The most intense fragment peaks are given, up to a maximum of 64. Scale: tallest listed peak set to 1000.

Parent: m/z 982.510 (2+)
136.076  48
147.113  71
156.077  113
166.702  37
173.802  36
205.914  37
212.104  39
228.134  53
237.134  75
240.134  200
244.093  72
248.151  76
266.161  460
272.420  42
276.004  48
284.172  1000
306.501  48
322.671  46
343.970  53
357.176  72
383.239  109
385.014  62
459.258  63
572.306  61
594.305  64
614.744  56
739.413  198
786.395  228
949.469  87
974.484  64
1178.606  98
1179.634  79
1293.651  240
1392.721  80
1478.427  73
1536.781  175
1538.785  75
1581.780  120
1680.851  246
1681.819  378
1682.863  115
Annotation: {"y1+": 147.113, "y2+": 284.172, "y3+": 383.239, "y6+": 739.413, "y9+": 1178.606, "y10+": 1293.651, "y11+": 1392.721, "y13+": 1536.781, "b6+": 572.306, "b8+": 786.395, "b9+": 949.469, "b14+": 1581.780, "b15+": 1680.851, "y2-H2O+": 266.161, "b2-H2O+": 240.134, "int(IN)": 228.134, "int(VH)": 237.134, "int(NE)": 244.093, "int(INE)": 357.176, "imm(Y)": 136.076}
Ranked matches:
#1 KEGLGSVDYYINELVHK: high
Modifications: none
Calculated monoisotopic mass: 1963.0051 Da
Intensity explained: 70%
Bond coverage: 9 of 16
Protein match: Superoxide dismutase [Fe] (sodB, P43312)
Location: 195-211
Neutral mass: 1963.005 Da

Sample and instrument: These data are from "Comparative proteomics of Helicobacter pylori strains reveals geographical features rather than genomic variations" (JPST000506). Experimental condition: organism: Helicobacter pylori. Digestion enzyme: trypsin.